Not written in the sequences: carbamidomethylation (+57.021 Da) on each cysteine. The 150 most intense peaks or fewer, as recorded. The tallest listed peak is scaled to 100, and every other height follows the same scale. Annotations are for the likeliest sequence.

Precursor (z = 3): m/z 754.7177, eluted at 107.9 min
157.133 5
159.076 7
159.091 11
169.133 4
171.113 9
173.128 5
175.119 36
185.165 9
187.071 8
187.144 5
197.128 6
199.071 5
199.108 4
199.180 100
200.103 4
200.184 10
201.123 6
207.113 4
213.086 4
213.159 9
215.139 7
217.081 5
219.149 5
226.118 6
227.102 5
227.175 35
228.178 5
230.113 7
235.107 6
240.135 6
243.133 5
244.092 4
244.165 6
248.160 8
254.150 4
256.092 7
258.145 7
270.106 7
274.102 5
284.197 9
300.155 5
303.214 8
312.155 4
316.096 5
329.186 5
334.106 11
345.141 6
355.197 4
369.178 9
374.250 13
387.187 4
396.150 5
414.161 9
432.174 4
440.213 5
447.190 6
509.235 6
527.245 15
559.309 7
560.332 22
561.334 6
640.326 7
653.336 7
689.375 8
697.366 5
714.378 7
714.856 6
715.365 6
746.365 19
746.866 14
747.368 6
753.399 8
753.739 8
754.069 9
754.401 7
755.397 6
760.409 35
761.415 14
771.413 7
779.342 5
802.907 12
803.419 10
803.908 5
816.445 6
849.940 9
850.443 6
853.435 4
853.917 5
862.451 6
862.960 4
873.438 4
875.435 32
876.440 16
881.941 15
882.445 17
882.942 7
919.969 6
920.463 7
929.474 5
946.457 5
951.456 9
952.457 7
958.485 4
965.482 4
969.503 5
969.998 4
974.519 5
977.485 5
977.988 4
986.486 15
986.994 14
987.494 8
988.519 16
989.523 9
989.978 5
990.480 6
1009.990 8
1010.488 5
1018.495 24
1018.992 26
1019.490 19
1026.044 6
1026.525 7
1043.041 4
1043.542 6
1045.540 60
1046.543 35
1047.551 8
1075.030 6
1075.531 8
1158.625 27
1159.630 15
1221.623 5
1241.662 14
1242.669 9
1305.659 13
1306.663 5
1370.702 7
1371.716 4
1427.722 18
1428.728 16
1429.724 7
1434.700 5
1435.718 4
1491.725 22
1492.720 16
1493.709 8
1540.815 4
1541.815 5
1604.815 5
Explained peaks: 175.119 y1 +R; 303.214 y2 +K; 374.250 y3 +A; 560.332 y4 +W; 689.375 y5 +E; 760.409 y6 +A; 875.435 y7 +D; 988.519 y8 +L; 1045.540 y9 +G; 1158.625 y10 +L; 1305.659 y11 +M[Oxidation]; 653.336 y11++; 1434.700 y12 +E; 1491.725 y13 +G; 746.365 y13++; 1604.815 y14 +L; 802.907 y14++; 853.435 y15++ +T; 881.941 y16++ +G; 946.457 y17++ +E; 989.978 y18++ +S; 1018.495 y19++ +G; 1075.030 y20++ +L; 227.175 b2 +IL; 284.197 b3 +G; 1241.662 y11-CH4SO; 1370.702 y12-CH4SO; 1427.722 y13-CH4SO; 1540.815 y14-CH4SO; 849.940 y16-CH4SO++; 986.486 y19-CH4SO++; 640.326 b7-H2O; 199.180 a2; 159.076 internal GT; 171.113 internal LG; 187.071 internal EG; 187.144 internal TL-CO; 197.128 internal TL-H2O; 199.071 internal SE-H2O; 215.139 internal TL; 217.081 internal SE; 240.135 internal LGS-H2O; 256.092 internal GSE-H2O; 258.145 internal LGS; 274.102 internal GSE; 300.155 internal LGE; 316.096 internal GEM[Oxidation]-H2O; 334.106 internal GEM[Oxidation]; 387.187 internal LGSE; 447.190 internal LGEM[Oxidation]; 159.091 W immonium; 200.184 a2 isotope; 228.178 b2 isotope; 561.334 y4 isotope; 746.866 y13++ isotope; 747.368 y13++ 2nd isotope; 761.415 y6 isotope; 850.443 y16-CH4SO++ isotope; 876.440 y7 isotope; 882.445 y16++ isotope; 882.942 y16++ 2nd isotope; 986.994 y19-CH4SO++ isotope; 987.494 y19-CH4SO++ 2nd isotope; 989.523 y8 isotope; 990.480 y18++ isotope; 1018.992 y19++ isotope; 1019.490 y19++ 2nd isotope; 1046.543 y9 isotope; 1047.551 y9 2nd isotope; 1075.531 y20++ isotope; 1159.630 y10 isotope; 1242.669 y11-CH4SO isotope; 1306.663 y11 isotope; 1371.716 y12-CH4SO isotope; 1428.728 y13-CH4SO isotope; 1429.724 y13-CH4SO 2nd isotope; 1492.720 y13 isotope; 1541.815 y14-CH4SO isotope
Peptide matches:
* ILGSEGTLGEM[Oxidation]LGLDAEWAKR - 0.99
PTMs: oxidation on M11; Theoretical neutral mass: 2261.1362 Da; Explained intensity: 71%; Cleavages seen: 20 of 20; Protein's organism: Ruegeria pomeroyi; Residues the ladder does not order: none

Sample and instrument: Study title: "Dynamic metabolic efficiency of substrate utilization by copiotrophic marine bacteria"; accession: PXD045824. Species in the dataset: Alteromonas macleodii and Ruegeria pomeroyi DSS-3. Digested with trypsin. Acquisition instrument: Orbitrap Fusion.